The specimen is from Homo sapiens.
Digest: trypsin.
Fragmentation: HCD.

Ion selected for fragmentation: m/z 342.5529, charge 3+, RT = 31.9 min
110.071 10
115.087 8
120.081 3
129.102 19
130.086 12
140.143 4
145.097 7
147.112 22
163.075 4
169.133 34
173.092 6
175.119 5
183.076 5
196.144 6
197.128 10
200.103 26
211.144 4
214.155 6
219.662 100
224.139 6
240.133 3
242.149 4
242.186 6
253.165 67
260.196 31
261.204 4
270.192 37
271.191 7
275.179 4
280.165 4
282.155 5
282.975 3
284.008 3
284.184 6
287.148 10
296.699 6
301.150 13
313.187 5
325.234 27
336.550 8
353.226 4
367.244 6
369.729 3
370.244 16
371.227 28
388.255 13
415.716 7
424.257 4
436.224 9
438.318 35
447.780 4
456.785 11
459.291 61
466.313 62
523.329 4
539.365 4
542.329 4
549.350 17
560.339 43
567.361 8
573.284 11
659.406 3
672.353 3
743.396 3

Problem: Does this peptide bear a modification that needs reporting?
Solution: Modifications to report: none.

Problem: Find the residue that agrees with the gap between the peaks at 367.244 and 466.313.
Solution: Gap of 99.069 observed, consistent with residue mass 99.068 for valine (V).

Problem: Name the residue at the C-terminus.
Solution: Lysine (K)

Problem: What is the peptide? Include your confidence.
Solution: LRPVTAQLK (99%)

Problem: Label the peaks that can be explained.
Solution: 129.102 = y1-H2O; 130.086 = y1-NH3; 145.097 = internal TA-CO; 147.112 = y1; 169.133 = internal PV-CO; 173.092 = internal TA; 175.119 = b3-H2O++; 197.128 = internal PV; 200.103 = internal AQ; 214.155 = internal QL-CO; 242.149 = internal QL; 242.186 = y2-H2O; 253.165 = b2-NH3; 260.196 = y2; 270.192 = b2; 275.179 = b5-H2O++; 284.184 = b5++; 301.150 = internal TAQ; 313.187 = internal AQL; 336.550 = precursor-H2O+++; 367.244 = b3; 369.729 = y7-H2O++; 370.244 = y3-H2O; 371.227 = y3-NH3; 388.255 = y3; 438.318 = a4; 447.780 = y8-H2O++; 456.785 = y8++; 459.291 = y4; 466.313 = b4; 539.365 = a5; 542.329 = y5-H2O; 549.350 = b5-H2O; 560.339 = y5; 567.361 = b5; 659.406 = y6

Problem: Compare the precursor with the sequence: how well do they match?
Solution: The error is -2.4 ppm, given a calculated m/z of 342.5537.

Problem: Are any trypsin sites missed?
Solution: None.